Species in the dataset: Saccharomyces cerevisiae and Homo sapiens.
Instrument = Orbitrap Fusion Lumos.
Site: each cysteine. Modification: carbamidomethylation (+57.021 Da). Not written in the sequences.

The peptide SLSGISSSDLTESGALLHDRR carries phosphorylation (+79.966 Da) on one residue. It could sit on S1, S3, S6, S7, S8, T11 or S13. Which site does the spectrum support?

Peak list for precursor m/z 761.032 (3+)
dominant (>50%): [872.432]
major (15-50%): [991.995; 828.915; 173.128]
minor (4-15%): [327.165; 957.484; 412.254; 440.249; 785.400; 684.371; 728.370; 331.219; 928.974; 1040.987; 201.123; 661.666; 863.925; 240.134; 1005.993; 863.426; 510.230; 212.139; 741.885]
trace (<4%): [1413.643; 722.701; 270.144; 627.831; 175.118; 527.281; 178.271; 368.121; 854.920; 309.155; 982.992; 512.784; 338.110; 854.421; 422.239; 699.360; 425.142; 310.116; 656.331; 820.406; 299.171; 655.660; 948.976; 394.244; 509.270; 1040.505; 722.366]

Evidence: b2 at 201.123 and y19++ at 1040.987. Fits S3. Does not fit S1. For y16++ at 872.432, y17++ at 928.974 and y18++ at 957.484, S3 gives a match and placement on S6 gives none. Placement on S3 fits y15++ at 828.915, y16++ at 872.432 and y18++ at 957.484; placement on S7 does not. The site is S3, and the peptide is written SLS[Phospho]GISSSDLTESGALLHDRR.

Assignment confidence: 0.99
Fragment assignments:
173.128	a2
175.118	y1
201.123	b2
270.144	b3-H3PO4
327.165	b4-H3PO4
331.219	y2
338.110	internal LS[Phospho]G
368.121	b3
425.142	b4
440.249	b5-H3PO4
512.784	y9++
527.281	b6-H3PO4
627.831	y11++
684.371	y12++
728.370	prec-H3PO4+++
741.885	y13++
785.400	y14++
820.406	y15-NH3++
828.915	y15++
863.426	y16-H2O++
863.925	y16-NH3++
872.432	y16++
928.974	y17++
948.976	y18-NH3++
957.484	y18++
991.995	y19-H3PO4++
1040.987	y19++